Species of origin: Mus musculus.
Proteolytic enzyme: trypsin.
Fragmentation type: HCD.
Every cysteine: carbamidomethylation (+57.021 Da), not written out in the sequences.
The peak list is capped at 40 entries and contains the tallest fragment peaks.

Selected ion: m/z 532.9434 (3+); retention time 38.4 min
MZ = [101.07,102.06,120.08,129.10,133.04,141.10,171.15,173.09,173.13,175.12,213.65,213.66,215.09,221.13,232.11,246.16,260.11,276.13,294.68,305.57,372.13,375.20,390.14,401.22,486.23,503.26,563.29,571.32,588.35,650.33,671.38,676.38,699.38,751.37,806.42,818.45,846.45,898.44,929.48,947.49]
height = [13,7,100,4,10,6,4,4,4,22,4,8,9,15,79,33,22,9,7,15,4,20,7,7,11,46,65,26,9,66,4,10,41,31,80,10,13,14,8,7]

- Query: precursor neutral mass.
  By the relation M = (m/z − 1.00728) × 3, M is 1595.808 Da.

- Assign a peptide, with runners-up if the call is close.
  ATRLEQFTFQEAR - 99%

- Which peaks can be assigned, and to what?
  101.07 is Q immonium; 102.06 is E immonium; 120.08 is F immonium; 173.09 is b2; 175.12 is y1; 246.16 is y2; 276.13 is int. QF; 375.20 is y3; 486.23 is y4-NH3; 503.26 is y4; 571.32 is b5; 650.33 is y5; 671.38 is a6; 699.38 is b6; 751.37 is y6; 818.45 is a7; 846.45 is b7; 898.44 is y7; 929.48 is b8-H2O; 947.49 is b8

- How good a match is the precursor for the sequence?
  Theoretical m/z 532.9425; mass error +1.7 ppm.

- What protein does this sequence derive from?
  Aggrecan core protein (Acan, Q61282), residues 592 to 604.

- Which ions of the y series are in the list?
  y1, y2, y3, y4, y5, y6 and y7.

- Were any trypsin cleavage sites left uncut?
  The enzyme failed to cut after R3, giving a count of 1.